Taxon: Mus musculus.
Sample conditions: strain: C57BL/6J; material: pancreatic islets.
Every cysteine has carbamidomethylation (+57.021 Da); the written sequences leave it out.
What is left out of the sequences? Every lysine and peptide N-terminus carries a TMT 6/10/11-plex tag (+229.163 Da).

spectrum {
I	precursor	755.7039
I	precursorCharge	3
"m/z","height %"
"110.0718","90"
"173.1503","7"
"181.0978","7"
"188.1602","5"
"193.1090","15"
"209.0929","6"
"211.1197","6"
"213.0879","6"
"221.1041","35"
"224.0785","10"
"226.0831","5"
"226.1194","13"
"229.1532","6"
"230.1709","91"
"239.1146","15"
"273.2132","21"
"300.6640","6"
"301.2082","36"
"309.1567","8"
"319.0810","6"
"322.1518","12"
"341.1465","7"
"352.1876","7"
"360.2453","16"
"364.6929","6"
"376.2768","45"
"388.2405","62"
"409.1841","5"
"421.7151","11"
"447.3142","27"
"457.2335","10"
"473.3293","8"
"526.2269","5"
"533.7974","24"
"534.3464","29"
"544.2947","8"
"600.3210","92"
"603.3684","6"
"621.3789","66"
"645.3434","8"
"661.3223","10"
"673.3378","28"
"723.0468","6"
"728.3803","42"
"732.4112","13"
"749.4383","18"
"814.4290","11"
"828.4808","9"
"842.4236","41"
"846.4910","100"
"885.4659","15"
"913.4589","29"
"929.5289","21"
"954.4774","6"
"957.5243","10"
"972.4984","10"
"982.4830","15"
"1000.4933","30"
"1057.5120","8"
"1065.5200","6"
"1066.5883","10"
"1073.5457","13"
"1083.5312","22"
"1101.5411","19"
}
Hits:
  ASPDQNASTHT(+79.97)PQSSAK | 99%
Modifications: phosphorylation on T11
Formula: C85[13C]8H152N25[15N]2O36P
Error: +2.6 ppm
Bond coverage: 14 of 16
Precursor neutral mass: 2264.090 Da
Fragment assignments: 110.0718 [immonium H], 211.1197 [int(TH-CO)], 213.0879 [int(PD)], 221.1041 [int(TH-H2O)], 226.1194 [int(PQ)], 230.1709 [intact tag], 239.1146 [int(TH)], 273.2132 [a1], 301.2082 [b1], 319.0810 [int(HT(+79.97))], 341.1465 [int(PDQ)], 360.2453 [a2], 376.2768 [y1], 388.2405 [b2], 447.3142 [y2], 526.2269 [int(PDQNA)], 533.7974 [y8-H3PO4(2+)], 534.3464 [y3], 600.3210 [b4], 603.3684 [y4-H2O], 621.3789 [y4], 661.3223 [b11-H3PO4(2+)], 723.0468 [parent-H3PO4(3+)], 728.3803 [b5], 732.4112 [y5-NH3], 749.4383 [y5], 814.4290 [a6], 828.4808 [y6-H2O], 842.4236 [b6], 846.4910 [y6], 885.4659 [a7], 913.4589 [b7], 929.5289 [y7-H3PO4], 972.4984 [a8], 982.4830 [b8-H2O], 1000.4933 [b8], 1066.5883 [y8-H3PO4], 1073.5457 [a9], 1083.5312 [b9-H2O], 1101.5411 [b9]